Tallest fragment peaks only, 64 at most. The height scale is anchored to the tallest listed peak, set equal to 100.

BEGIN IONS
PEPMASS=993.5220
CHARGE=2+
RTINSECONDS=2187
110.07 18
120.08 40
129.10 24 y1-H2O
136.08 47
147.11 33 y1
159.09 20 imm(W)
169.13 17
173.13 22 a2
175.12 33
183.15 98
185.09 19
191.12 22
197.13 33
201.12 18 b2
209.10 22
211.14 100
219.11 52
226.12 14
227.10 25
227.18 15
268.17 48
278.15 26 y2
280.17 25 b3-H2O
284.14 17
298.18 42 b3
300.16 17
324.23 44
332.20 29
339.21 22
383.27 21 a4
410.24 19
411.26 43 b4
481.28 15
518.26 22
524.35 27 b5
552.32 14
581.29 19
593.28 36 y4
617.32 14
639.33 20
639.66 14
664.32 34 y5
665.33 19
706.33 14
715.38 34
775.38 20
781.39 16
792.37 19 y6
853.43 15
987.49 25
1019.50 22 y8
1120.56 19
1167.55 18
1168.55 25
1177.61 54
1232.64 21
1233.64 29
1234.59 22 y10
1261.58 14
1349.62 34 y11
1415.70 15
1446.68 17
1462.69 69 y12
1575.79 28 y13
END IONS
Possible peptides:
1. ISPIIIDNTNLQAWEMK	0.99
PTMs: none
Molecular formula: C89H144N22O27S
Calculated mass: 1985.0292 Da
Precursor error: +0.1 ppm
Matched intensity: 32%
Backbone bonds with an ion: 12 of 16
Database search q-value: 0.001
Species: Homo sapiens
Stretches of unproven order: I1-S2, N8-T9, N10-L11, W14-E15

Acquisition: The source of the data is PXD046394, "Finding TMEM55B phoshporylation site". The sample was sourced from Homo sapiens. The proteins were cleaved with trypsin. Fragmentation was carried out by HCD, with Orbitrap Fusion Lumos as the instrument.